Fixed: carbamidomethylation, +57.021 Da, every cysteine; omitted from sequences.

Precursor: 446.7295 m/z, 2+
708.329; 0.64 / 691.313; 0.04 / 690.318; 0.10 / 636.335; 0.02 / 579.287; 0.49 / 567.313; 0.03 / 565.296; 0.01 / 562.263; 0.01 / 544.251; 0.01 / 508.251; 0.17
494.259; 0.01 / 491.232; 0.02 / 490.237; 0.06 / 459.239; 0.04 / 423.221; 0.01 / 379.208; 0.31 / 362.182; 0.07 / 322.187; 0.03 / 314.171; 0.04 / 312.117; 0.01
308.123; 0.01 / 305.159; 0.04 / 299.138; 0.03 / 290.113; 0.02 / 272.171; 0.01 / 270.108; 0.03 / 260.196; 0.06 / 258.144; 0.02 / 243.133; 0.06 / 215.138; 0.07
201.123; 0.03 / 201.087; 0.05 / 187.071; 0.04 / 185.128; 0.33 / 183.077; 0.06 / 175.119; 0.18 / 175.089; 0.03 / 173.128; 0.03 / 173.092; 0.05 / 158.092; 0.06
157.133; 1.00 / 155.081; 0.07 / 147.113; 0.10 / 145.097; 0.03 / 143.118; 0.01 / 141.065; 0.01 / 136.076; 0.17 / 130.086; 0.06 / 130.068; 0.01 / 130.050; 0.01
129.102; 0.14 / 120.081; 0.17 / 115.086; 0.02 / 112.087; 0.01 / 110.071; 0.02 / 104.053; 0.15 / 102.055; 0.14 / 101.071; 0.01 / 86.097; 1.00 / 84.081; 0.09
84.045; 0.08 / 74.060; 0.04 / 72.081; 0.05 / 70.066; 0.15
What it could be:
- ALEAEGFR - 99%
Mods: none | Theoretical neutral mass: 891.4450 Da | Protein match: cysteine desulfurase (MEDL_41806, A0A8S3T4Y5) | Organism: Mytilus edulis | Precursor neutral mass: 891.444 Da
Annotated peaks: {"175.119": "y(1)", "322.187": "y(2)", "379.208": "y(3)", "508.251": "y(4)", "579.287": "y(5)", "708.329": "y(6)", "185.128": "b(2)", "314.171": "b(3)", "158.092": "y(1)-NH3", "305.159": "y(2)-NH3", "362.182": "y(3)-NH3", "490.237": "y(4)-H2O", "562.263": "y(5)-NH3", "690.318": "y(6)-H2O", "157.133": "a(2)", "173.092": "int(EA-CO)", "183.077": "int(EA-H2O)", "187.071": "int(EG)", "201.087": "int(EA)", "215.138": "int(LE-CO)", "243.133": "int(LE)", "84.045": "immonium E-H2O", "86.097": "immonium L/I", "102.055": "immonium E", "112.087": "immonium R-NH3", "120.081": "immonium F"}

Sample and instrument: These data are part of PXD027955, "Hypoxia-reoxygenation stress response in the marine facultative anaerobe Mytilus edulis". The sample under study is from Mytilus edulis. Conditions of this sample: material: digestive gland mitochondria; extract: phosphoprotein enrichment; treatment: hypoxia-reoxygenation (10 min anoxia, 15 min reoxygenation). The proteins underwent trypsin digestion. The data come from Q Exactive.